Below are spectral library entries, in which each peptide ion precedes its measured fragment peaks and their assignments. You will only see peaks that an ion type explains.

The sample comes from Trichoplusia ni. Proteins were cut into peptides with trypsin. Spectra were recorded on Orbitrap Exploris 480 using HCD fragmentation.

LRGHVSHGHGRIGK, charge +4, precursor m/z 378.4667
129.102;32.08% <y1-18>, 130.086;14.84% <y1-17>, 147.113;10.04% <y1>, 167.093;14.64% <internal-GH-28>, 195.087;25.07% <internal-GH>
204.134;10.02% <y2>, 225.098;34.89% <internal-SH>, 232.640;34.69% <b4(2+)>, 325.690;18.88% <b6(2+)>, 334.204;10.34% <y6(2+)>
362.714;15.76% <y7(2+)>, 374.213;20.04% <p-17(4+)>, 422.732;12.83% <b8(2+)>, 431.244;30.35% <y8(2+)>, 436.276;20.04% <a4>
464.272;100.00% <b4>, 474.759;26.05% <y9(2+)>, 513.315;11.61% <y5-17>, 530.339;33.98% <y5>, 535.347;11.77% <a5>
563.342;13.44% <b5>, 650.374;11.71% <b6>, 667.399;19.32% <y6>, 707.398;10.86% <y7-17>, 724.420;46.85% <y7>
Confidence: very high, 99%

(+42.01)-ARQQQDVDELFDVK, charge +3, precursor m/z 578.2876
129.102;36.93% <y1-18>, 130.086;28.27% <y1-17>, 147.113;57.19% <y1>, 187.108;19.07% <internal-DV-28>, 215.103;11.10% <internal-DV>
244.093;12.75% <internal-QD>, 245.077;28.96% <internal-DE>, 246.181;32.48% <y2>, 270.156;15.12% <b2>, 358.160;12.05% <internal-DEL>
361.209;17.33% <y3>, 376.668;11.41% <b6-17(2+)>, 398.215;22.59% <b3>, 508.277;27.94% <y4>, 526.274;40.51% <b4>
621.361;30.99% <y5>, 654.331;11.89% <b5>, 750.404;17.99% <y6>, 752.331;20.21% <b6-17>, 769.359;100.00% <b6>
865.431;65.27% <y7>
Confidence: very high, 99%

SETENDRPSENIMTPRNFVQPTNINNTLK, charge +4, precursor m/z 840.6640
129.102;17.92% <y1-18>, 147.113;16.66% <y1>, 189.087;83.84% <a2>, 217.082;69.53% <b2>, 507.783;31.30% <y9(2+)>
589.331;22.66% <y5>, 630.259;13.92% <b11(2+)>, 702.418;13.21% <y6>, 742.400;11.94% <internal-PRNFVQ>, 816.459;30.49% <y7>
832.338;12.74% <b7>, 917.505;18.38% <y8>, 929.005;21.15% <y16(2+)>, 971.825;11.93% <y25(3+)>, 972.158;24.10% <y25(3+)+i>
986.015;13.54% <y17-17(2+)>, 994.520;42.65% <y17(2+)>, 996.541;12.74% <y9-18>, 1014.558;100.00% <y9>, 1014.841;15.21% <y26(3+)>
1048.524;53.03% <y27(3+)>, 1059.978;25.56% <b18(2+)>, 1109.512;44.12% <b19(2+)>, 1173.540;45.43% <b20(2+)>, 1259.512;28.44% <b11>
Confidence: very high, 99%

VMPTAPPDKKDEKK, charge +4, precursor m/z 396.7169
129.102;57.75% <y1-18>, 130.086;22.82% <y1-17>, 145.097;11.75% <internal-TA-28>, 147.113;27.55% <y1>, 171.113;30.22% <internal-PT-28>
173.092;7.32% <internal-TA>, 181.097;27.38% <internal-PT-18>, 193.624;8.27% <y3-18(2+)>, 199.108;19.12% <internal-PT>, 203.121;100.00% <a2>
231.116;16.12% <b2>, 252.134;21.51% <internal-PTA-18>, 270.145;11.08% <internal-PTA>, 275.208;16.71% <y2>, 310.140;21.38% <internal-PPD>
362.205;10.74% <y9(3+)>, 386.241;7.51% <y3-18>, 388.237;21.15% <y6(2+)>, 404.251;9.28% <y3>, 451.917;18.00% <y12(3+)>
494.277;40.47% <y8(2+)>, 501.267;9.37% <y4-18>, 519.277;12.50% <y4>, 533.799;22.77% <y9-18(2+)>, 542.803;83.18% <y9(2+)>
578.323;19.07% <y10(2+)>, 628.847;15.34% <y11(2+)>, 647.371;20.88% <y5>, 681.356;10.06% <internal-PPDKKD>, 775.473;9.11% <y6>
987.551;25.93% <y8>, 1084.610;7.43% <y9>
Confidence: very high, 99%

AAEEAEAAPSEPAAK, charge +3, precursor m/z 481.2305
129.102;32.43% <y1-18>, 130.086;17.67% <y1-17>, 143.082;21.17% <b2>, 147.113;27.89% <y1>, 218.150;17.49% <y2>
240.135;21.50% <internal-AAP>, 258.145;15.04% <y5(2+)>, 272.124;35.58% <b3>, 312.120;16.11% <internal-AEE-18>, 314.135;14.31% <internal-PSE>
330.131;19.22% <internal-AEE>, 350.187;71.33% <y7(2+)>, 386.240;83.06% <y4>, 401.167;13.48% <b4>, 472.202;14.39% <b5>
601.247;28.38% <b6>, 602.315;37.25% <y6>, 672.284;13.76% <b7>, 681.359;15.17% <y7-18>, 699.367;100.00% <y7>
Confidence: very high, 99%